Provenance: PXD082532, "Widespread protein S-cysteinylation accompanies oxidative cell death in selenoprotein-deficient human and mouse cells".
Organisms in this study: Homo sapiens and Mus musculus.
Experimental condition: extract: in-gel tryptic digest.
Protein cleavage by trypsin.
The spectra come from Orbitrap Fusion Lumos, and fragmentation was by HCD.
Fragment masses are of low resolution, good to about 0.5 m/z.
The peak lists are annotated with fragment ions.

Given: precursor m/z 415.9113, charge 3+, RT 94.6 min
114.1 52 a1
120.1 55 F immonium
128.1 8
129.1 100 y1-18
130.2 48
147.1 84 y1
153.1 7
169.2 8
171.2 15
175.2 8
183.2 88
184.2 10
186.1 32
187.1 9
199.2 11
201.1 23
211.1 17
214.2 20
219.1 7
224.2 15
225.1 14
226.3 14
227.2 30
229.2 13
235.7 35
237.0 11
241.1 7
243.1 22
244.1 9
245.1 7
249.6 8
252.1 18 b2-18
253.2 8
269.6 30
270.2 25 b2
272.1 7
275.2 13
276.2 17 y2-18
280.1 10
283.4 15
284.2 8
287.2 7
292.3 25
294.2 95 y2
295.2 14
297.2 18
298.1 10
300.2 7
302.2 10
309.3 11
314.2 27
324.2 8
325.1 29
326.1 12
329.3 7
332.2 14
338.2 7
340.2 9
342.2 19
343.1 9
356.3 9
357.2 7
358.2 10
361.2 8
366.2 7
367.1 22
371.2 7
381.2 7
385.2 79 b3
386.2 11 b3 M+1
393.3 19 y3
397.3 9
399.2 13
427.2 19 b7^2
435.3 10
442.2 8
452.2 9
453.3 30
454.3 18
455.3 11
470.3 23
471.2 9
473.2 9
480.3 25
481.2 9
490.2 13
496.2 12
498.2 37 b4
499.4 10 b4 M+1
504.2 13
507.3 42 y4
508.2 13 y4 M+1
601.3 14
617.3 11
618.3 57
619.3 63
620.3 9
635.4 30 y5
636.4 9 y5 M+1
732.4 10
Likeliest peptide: [+42.0106]-VKDILQNVFK
ID confidence: fairly confident
PTMs: acetylation on the N-terminus | Elemental formula: C58H96N14O16 | Error: -0.6 ppm | Intensity explained: 36% | Bonds covered: 8 of 9 | Organism: Homo sapiens